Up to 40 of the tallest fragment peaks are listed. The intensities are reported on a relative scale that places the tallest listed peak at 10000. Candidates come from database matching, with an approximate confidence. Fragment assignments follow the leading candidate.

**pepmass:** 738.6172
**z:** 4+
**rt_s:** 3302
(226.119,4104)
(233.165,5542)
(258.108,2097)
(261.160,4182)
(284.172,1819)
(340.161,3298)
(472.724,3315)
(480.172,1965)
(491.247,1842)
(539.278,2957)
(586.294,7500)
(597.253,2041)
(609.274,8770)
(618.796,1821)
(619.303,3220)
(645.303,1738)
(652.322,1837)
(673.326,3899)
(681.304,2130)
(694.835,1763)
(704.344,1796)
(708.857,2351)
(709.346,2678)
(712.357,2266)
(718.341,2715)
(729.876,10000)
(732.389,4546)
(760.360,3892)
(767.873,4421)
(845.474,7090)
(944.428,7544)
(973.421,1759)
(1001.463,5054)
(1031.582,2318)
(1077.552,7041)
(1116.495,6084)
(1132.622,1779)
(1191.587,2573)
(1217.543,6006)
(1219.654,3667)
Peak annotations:
284.172: y2 +HK
1077.552: y9
539.278: y9 2+
1191.587: y10 +N
708.857: y12 2+ +PQ
652.322: b6
767.873: b15 2+
694.835: b14-H2O 2+
ID: VPGNFHVSTHSATAQPQNPDMTHVIHK isolated at M+1 (weak, 60%); or none of these (weak, 40%)
Observed mass: 2950.440 Da (M+1 peak)

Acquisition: Species sampled: Homo sapiens. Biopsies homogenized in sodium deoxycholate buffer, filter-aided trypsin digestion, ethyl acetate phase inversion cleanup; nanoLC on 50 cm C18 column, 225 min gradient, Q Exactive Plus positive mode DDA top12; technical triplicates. Digestion enzyme: trypsin. Fragmentation used: HCD.